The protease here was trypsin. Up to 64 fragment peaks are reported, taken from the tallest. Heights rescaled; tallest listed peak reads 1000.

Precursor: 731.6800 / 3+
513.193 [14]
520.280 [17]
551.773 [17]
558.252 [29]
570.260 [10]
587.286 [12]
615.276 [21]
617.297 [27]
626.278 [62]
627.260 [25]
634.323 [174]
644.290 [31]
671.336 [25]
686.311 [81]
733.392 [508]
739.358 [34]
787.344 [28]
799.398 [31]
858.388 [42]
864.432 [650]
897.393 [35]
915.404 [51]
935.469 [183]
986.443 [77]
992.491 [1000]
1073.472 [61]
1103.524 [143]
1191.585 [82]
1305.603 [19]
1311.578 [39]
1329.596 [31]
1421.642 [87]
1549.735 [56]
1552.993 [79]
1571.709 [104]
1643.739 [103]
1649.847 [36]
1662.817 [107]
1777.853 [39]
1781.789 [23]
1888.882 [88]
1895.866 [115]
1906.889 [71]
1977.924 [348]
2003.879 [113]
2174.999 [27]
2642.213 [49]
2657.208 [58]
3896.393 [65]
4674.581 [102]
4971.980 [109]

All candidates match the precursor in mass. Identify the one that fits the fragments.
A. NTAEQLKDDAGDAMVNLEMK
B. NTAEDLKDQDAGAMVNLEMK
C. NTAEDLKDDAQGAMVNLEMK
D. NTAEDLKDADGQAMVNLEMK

C
How many b and y ions does each candidate match? 9 for A, 14 for B, 16 for C and 14 for D.

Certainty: 99%
Peak identities:
m/z 520.280: y4
m/z 634.323: y5
m/z 733.392: y6
m/z 864.432: y7
m/z 935.469: y8
m/z 992.491: y9
m/z 1191.585: y11
m/z 1421.642: y13
m/z 1549.735: y14
m/z 1662.817: y15
m/z 1777.853: y16
m/z 1906.889: y17
m/z 1977.924: y18
m/z 644.290: b6
m/z 1073.472: b10
m/z 1329.596: b13
m/z 617.297: y5-NH3
m/z 1103.524: y10-NH3
m/z 551.773: y10-H2O²⁺
m/z 587.286: y11-H2O²⁺
m/z 1888.882: y17-H2O
m/z 513.193: b5-H2O
m/z 626.278: b6-H2O
m/z 627.260: b6-NH3
m/z 1311.578: b13-H2O